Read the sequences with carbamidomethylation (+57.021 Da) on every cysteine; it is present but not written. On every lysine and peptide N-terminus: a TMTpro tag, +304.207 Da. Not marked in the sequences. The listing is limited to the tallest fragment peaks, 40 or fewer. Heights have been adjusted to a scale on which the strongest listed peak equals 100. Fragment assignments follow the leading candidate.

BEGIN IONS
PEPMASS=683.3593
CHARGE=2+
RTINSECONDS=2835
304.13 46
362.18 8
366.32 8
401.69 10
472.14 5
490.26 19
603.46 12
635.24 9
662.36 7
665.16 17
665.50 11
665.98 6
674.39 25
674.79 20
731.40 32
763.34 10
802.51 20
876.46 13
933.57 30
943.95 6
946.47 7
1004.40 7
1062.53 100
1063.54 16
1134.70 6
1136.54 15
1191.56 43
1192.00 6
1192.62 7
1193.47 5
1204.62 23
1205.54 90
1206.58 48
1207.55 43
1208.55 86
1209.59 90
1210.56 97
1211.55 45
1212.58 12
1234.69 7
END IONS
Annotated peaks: 1062.53 -> b7+, 304.13 -> y2+, 1191.56 -> b8+, 731.40 -> b4+, 933.57 -> b6+, 674.39 -> precursor-H2O++, 802.51 -> b5+, 490.26 -> b2+, 1063.54 -> b7+ isotope, 876.46 -> y7+, 603.46 -> b3+, 763.34 -> y6+, 635.24 -> y5+, 362.18 -> b1+, 1004.40 -> y8+, 472.14 -> b2-H2O+
Best hit: GQIQAMEER (almost certain, 99%)
Elemental formula: C50[13C]7H97N15[15N]2O19S
Calculated monoisotopic mass: 1364.7043 Da
Error: -0.2 ppm
Bonds covered: 8 of 8
Protein: Elongation factor G (fusA, A0ABY3WDV1)
Position in protein: 643-651
Order taken from the database: none

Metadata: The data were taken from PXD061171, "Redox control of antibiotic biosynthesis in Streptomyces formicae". Sample source (organism): Streptomyces formicae. Experimental condition: material: whole-cell biomass; medium: SFM agar; time: 5 days growth. Protease: trypsin. Acquired on Orbitrap Eclipse with CID. MS2 resolution: low (0.5 m/z tolerance).